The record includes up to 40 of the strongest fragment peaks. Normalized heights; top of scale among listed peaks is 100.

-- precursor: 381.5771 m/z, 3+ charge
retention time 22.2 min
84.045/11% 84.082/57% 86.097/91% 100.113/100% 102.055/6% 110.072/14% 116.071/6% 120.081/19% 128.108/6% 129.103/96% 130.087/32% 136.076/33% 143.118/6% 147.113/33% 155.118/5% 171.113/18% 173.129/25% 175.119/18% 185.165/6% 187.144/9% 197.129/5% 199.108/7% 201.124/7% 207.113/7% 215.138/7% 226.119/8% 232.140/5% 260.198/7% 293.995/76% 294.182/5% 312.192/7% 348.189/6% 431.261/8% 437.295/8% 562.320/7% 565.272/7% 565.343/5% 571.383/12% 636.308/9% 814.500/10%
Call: LSKDKPTIIK (50%); or LSKDKPTLIK (50%)
Neutral mass: 1141.709 Da
Peak labels (first sequence):
129.103  y1-H2O
86.097  L/I immonium
84.082  K-NH3 immonium
147.113  y1
130.087  y1-NH3
173.129  a2
571.383  y5
814.500  y7
187.144  y3++
260.198  y2
201.124  b2
312.192  b3-NH3

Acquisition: The biological source of the sample is Saccharomyces cerevisiae. For digestion, trypsin was used. The mass spectrometer used for acquisition was Q Exactive HF.